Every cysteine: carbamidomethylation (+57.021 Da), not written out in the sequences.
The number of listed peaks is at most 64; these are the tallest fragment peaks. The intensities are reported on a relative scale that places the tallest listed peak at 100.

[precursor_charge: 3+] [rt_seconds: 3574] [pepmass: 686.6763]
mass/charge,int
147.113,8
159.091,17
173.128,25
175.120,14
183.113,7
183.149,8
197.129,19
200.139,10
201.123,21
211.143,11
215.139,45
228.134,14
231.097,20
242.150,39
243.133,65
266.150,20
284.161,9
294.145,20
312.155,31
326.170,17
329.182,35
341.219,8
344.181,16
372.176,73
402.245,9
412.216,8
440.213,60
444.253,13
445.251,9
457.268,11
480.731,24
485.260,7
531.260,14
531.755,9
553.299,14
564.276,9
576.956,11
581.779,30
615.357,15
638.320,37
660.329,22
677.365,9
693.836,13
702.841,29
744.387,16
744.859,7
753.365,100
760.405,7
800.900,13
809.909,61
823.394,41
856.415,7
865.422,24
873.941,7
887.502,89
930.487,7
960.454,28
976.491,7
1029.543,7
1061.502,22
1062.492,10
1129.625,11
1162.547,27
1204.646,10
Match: [Gln->pyro-Glu]-QSLQLTEITTHYEEVQR
Match probability: 0.99
Formula: C89H140N24O32
Monoisotopic mass: 2057.0065 Da
Mass error: +0.3 ppm
Share of listed intensity explained: 73%
Bonds covered: 14 of 16
Source protein: Paramyosin (PSYICH_LOCUS13448, A0A9P0GES1)
Protein positions: 575-591
Order not shown by the fragments: Q1-S2, V15-Q16
Labelled peaks:
ion	m/z
SL-CO internal	173.13
y1	175.12
SL-H2O internal	183.11
LT-H2O internal	197.13
VQ-CO internal	200.14
SL internal	201.12
LT internal	215.14
VQ internal	228.13
TE internal	231.10
LQ internal	242.15
EI internal	243.13
y4 2+	266.15
a3	284.16
b3-H2O	294.15
b3	312.16
LTE-H2O internal	326.17
SLQ internal	329.18
LTE internal	344.18
y3	402.25
b4	440.21
LTEI internal	457.27
y7 2+	480.73
y8 2+	531.26
b5	553.30
y9 2+	581.78
y10 2+	638.32
y5	660.33
y11-H2O 2+	693.84
y11 2+	702.84
y12-NH3 2+	744.86
y12 2+	753.37
y13-H2O 2+	800.90
y13 2+	809.91
y6	823.39
y14-NH3 2+	865.42
y14 2+	873.94
y15 2+	930.49
y7	960.45
y8	1061.50
y9	1162.55

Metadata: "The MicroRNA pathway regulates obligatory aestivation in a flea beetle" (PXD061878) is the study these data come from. The sample under study is from Psylliodes chrysocephalus. Conditions of this sample: material: whole body, adult females (pool of 4). Peptides were produced with trypsin as the protease. Acquired on Q Exactive with HCD.